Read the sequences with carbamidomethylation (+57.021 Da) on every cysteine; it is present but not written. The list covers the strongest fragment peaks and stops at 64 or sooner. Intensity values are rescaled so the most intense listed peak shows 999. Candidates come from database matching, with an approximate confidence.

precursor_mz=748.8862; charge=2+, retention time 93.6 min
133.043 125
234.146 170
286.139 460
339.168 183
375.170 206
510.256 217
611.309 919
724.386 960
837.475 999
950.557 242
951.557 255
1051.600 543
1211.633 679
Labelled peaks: 133.043 imm C(cam), 234.146 y2, 286.139 b3, 375.170 internal-ICT, 510.256 y4, 611.309 y5, 724.386 y6, 837.475 y7, 950.557 y8, 951.557 y8 13C, 1051.600 y9, 1211.633 y10
Call: DGICTLLITEFSK (near certain)
Molecular formula: C66H109N15O22S | Theoretical neutral mass: 1495.7592 Da | Precursor error: -0.9 ppm | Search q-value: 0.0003 | Protein: Myomesin-1 (Myom1, Q62234) | Position in protein: 1390-1402 | Precursor neutral mass: 1495.758 Da

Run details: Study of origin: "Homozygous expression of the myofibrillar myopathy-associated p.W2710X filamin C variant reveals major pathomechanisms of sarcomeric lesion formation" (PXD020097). Sample from Mus musculus. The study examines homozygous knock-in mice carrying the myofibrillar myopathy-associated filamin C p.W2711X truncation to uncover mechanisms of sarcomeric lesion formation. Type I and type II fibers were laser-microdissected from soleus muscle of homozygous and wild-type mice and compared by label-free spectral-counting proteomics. Sample conditions: material: soleus muscle fiber sarcoplasm, laser-microdissected; extract: tryptic digest. The digestion used trypsin. The mass spectrometer used for acquisition was Q Exactive.